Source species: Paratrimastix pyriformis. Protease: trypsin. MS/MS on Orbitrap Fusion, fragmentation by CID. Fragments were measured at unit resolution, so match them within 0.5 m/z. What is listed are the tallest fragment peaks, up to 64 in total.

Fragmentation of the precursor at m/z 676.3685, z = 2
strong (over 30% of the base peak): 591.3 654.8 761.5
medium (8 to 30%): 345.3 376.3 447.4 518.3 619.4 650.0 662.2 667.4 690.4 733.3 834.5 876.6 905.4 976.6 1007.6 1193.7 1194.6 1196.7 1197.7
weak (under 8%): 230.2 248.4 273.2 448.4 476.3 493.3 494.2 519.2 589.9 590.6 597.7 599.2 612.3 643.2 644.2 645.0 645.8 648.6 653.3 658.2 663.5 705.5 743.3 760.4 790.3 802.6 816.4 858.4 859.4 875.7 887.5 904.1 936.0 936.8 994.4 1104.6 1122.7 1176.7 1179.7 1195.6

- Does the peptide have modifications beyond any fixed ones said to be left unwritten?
  Yes, report a TMT 6/10/11-plex tag on the N-terminus and a TMT 6/10/11-plex tag on K9.

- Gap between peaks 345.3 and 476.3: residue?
  A residue mass of 131.0, that of methionine (M), matches the observed gap of 131.0.

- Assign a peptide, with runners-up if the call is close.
  1. [TMT6plex]-DMDAATAAK[TMT6plex] (0.99)

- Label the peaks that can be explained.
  [(376.3, "y1"), (447.4, "y2"), (518.3, "y3"), (619.4, "y4"), (690.4, "y5"), (761.5, "y6"), (876.6, "y7"), (1007.6, "y8"), (345.3, "b1"), (476.3, "b2"), (591.3, "b3"), (662.2, "b4"), (733.3, "b5"), (834.5, "b6"), (905.4, "b7"), (976.6, "b8"), (743.3, "y6-H2O"), (858.4, "y7-H2O"), (816.4, "b6-H2O"), (887.5, "b7-H2O"), (705.5, "a5"), (667.4, "precursor-H2O²⁺"), (519.2, "y3+i")]

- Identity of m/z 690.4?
  Peak at m/z 690.4, assigned y5: the last 5 residues (ATAAK), charge 1+.

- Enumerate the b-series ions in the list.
  b1, b2, b3, b4, b5, b6, b7 and b8.

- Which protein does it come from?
  Oxysterol-binding protein-related protein 8 (PAPYR_5827, A0ABQ8UJ28), residues 405 to 413.

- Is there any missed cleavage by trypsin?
  No missed sites.